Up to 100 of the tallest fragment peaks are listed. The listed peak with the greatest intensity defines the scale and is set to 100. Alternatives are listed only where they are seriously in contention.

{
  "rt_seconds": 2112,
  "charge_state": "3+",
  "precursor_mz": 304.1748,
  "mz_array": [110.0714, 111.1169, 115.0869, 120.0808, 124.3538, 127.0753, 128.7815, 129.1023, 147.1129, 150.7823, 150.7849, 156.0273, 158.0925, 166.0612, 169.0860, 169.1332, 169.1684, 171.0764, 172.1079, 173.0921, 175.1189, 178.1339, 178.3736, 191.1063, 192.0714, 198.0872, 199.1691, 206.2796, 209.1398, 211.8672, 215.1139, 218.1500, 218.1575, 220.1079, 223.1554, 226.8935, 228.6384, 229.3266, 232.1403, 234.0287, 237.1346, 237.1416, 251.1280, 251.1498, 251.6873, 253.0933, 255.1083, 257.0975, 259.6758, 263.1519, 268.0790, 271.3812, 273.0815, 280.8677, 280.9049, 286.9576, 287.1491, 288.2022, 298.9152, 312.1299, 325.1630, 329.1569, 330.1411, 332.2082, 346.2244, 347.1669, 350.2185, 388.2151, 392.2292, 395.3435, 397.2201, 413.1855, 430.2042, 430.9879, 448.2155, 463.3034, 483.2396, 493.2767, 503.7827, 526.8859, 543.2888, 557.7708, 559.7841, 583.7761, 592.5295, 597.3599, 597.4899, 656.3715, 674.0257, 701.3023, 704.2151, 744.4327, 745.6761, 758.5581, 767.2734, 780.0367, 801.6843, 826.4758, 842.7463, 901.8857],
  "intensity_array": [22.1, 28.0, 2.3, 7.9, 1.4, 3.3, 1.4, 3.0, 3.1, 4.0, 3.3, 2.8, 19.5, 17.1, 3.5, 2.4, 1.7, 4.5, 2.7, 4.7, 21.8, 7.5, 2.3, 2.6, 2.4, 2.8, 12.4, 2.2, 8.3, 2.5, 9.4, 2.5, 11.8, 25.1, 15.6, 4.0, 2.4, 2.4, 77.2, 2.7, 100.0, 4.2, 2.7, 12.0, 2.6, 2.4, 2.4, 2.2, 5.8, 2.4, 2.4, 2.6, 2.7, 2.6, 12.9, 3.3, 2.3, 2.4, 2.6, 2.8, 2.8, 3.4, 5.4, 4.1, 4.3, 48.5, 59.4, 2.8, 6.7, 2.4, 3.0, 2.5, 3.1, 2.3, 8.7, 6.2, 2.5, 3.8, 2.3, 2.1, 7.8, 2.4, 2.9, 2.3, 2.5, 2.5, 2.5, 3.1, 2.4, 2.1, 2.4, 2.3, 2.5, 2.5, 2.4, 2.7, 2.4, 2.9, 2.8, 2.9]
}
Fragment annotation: 237.1346 b2, 232.1403 y2, 350.2185 b3, 347.1669 y3, 110.0714 imm. H, 175.1189 y1, 158.0925 y1-NH3, 223.1554 int. HI-CO, 251.1498 int. HI, 215.1139 y2-NH3, 448.2155 y4, 209.1398 a2, 543.2888 y5-H2O, 463.3034 b4, 330.1411 y3-NH3, 332.2082 b3-H2O, 329.1569 y3-H2O, 430.2042 y4-H2O, 656.3715 y6-H2O, 397.2201 y7-H2O^2+
Candidate peptides:
- VHILTDGR	99%
PTMs: none
Molecular formula: C39H67N13O12
Monoisotopic mass: 909.5032 Da
Error: -0.7 ppm
Bonds covered: 6 of 7
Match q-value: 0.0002
Residues whose order the peaks leave open: V1-H2

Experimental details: The sample was taken from Chlamydomonas reinhardtii. Enzyme used for proteolysis: trypsin. Tandem mass spectra were obtained on Orbitrap Fusion.